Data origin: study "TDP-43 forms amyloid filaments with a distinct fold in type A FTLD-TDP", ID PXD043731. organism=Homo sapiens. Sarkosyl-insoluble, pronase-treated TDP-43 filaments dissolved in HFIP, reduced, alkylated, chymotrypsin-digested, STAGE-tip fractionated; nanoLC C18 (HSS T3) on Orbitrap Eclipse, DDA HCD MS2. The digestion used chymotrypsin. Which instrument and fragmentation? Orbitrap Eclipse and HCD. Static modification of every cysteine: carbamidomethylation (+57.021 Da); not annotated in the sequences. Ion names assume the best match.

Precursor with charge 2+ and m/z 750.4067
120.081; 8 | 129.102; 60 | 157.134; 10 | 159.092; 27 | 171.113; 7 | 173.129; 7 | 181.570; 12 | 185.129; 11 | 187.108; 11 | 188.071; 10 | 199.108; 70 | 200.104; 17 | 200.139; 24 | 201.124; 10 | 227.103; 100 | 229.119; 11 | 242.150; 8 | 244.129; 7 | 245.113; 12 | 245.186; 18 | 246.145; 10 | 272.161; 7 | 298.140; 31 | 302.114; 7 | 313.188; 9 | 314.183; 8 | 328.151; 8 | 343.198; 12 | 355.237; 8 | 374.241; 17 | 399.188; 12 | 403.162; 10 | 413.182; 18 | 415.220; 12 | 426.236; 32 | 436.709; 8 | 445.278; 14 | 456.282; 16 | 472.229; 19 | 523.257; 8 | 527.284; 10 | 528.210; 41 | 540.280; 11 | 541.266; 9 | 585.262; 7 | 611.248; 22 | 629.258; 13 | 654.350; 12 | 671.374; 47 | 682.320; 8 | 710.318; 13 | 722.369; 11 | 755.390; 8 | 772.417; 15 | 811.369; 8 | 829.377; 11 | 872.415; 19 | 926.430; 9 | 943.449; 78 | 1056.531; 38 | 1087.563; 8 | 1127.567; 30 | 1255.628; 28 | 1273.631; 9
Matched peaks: [(245.186, "y(2)"), (872.415, "b(8)"), (436.709, "b(8)^2"), (943.449, "b(9)"), (472.229, "b(9)^2"), (1056.531, "b(10)"), (1127.567, "b(11)"), (1255.628, "b(12)"), (355.237, "y(3)-18"), (426.236, "b(4)-17"), (926.430, "b(9)-17"), (313.188, "internal LAQ")]
Best candidate: KINSENADALAQLL
Conf.: 0.90
Other possibilities: nothing close
Mods: none; Formula: C64H110N18O23; Theoretical neutral mass: 1498.7991 Da; Mass error: -0.2 ppm; Intensity explained: 25%; Cleavages seen: 5 of 13; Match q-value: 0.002; Species: Homo sapiens; Precursor neutral mass: 1498.799 Da; Termini: one end was not made by the enzyme; Stretches of unproven order: K1-D8